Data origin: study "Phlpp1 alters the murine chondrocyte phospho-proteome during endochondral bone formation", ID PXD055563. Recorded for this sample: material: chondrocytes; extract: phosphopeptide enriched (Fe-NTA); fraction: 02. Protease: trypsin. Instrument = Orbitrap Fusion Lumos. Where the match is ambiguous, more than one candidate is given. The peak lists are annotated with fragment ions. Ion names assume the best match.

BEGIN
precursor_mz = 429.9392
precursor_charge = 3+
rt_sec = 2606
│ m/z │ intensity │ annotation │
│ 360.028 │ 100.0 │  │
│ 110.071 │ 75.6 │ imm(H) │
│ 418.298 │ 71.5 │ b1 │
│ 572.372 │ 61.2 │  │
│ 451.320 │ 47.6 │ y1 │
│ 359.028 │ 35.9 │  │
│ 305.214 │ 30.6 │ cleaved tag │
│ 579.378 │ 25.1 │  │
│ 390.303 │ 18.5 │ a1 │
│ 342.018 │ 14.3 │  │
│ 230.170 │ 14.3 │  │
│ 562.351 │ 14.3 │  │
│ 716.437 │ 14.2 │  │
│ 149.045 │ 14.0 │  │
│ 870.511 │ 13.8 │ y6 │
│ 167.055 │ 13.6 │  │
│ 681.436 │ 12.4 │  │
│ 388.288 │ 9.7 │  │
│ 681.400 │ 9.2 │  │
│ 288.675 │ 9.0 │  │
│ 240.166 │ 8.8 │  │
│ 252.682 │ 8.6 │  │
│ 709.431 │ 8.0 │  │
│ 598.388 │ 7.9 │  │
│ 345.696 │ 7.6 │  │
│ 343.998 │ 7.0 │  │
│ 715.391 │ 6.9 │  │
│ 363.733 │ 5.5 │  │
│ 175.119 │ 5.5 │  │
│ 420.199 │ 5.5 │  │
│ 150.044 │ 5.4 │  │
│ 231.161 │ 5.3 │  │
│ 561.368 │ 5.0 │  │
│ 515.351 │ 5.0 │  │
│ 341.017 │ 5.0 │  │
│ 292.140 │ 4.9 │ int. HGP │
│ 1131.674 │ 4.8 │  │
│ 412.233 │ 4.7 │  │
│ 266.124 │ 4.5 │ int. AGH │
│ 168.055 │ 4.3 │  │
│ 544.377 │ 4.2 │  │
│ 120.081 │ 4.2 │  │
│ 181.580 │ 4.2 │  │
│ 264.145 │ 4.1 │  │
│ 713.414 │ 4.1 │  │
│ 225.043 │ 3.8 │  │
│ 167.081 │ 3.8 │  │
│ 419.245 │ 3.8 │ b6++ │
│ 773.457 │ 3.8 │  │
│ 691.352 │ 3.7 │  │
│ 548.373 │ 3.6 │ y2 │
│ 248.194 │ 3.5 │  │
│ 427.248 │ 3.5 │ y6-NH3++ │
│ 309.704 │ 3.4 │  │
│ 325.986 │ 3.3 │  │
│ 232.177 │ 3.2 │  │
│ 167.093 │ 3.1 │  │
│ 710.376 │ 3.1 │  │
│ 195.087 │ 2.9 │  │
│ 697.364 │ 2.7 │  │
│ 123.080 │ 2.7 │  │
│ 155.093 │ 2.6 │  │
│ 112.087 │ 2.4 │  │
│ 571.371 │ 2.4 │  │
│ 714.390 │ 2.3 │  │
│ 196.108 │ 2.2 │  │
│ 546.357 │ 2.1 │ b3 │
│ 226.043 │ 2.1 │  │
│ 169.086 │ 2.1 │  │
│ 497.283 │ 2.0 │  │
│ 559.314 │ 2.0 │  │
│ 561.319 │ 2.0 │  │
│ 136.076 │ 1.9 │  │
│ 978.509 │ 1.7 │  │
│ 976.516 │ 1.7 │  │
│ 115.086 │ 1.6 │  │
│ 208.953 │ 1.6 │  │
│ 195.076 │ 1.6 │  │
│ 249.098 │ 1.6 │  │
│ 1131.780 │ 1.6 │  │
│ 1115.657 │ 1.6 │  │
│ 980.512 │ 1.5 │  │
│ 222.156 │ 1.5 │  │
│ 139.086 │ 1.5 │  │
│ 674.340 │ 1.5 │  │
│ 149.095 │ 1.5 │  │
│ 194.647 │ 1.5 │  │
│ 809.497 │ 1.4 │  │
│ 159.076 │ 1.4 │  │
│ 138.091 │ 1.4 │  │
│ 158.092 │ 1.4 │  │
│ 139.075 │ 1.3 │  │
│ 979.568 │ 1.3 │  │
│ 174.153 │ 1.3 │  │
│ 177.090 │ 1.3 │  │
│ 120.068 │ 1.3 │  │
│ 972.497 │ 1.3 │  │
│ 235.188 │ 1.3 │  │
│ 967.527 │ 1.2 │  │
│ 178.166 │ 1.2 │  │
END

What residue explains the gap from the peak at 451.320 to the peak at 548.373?
Here the gap is 97.053, a match for proline (P) with its residue mass of 97.053.

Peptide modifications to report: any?
Modified: yes (a TMTpro tag on the N-terminus and a TMTpro tag on K7).

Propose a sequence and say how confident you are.
(+304.21)-LAGHGPK(+304.21) (highly likely, 85%)

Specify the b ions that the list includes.
b1, b3 and b6.

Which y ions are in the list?
y1, y2 and y6.

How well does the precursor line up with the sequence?
The error is +0.1 ppm, given a calculated m/z of 429.9391.

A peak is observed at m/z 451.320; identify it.
For m/z 451.320, the assignment is y1: the last residue (K), charge 1+.